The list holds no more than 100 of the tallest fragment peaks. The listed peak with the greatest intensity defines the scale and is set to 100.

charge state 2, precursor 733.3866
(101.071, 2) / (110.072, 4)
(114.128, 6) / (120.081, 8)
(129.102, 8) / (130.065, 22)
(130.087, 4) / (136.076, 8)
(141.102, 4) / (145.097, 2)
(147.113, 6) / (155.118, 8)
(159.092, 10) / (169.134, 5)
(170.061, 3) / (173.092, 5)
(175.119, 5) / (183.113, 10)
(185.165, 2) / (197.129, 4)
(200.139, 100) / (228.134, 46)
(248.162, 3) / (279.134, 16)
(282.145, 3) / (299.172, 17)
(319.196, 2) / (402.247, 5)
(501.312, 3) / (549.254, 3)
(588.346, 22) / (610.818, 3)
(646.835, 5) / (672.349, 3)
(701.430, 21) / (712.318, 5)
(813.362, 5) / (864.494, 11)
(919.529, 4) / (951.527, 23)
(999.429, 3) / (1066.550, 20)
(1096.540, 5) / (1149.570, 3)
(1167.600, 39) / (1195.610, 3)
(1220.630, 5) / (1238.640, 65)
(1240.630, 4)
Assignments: 175.119 y1 +R | 402.247 y3 +NL | 501.312 y4 +V | 588.346 y5 +S | 701.430 y6 +I | 864.494 y7 +Y | 951.527 y8 +S | 1066.550 y9 +D | 1167.600 y10 +T | 1238.640 y11 +A | 228.134 b2 +NI | 299.172 b3 +A | 1220.630 y11-H2O | 610.818 y11-H2O(2+) | 282.145 b3-NH3 | 200.139 a2 | 145.097 int AT-CO | 173.092 int AT | 136.076 Y immonium
Proposed peptides:
- NIATDSYISVNLR (very strong)
Mods: none | Elemental formula: C63H104N18O22 | Error: +0.9 ppm | Explained intensity: 70% | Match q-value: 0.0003 | From protein: Potassium voltage-gated channel subfamily V member 1 (Kcnv1, Q8BZN2) | Precursor neutral mass: 1464.759 Da | Order not fixed by the main ion series: N1-I2, N11-L12

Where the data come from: The sample comes from Mus musculus. Proteins were cut into peptides with trypsin. Instrument used: Q Exactive.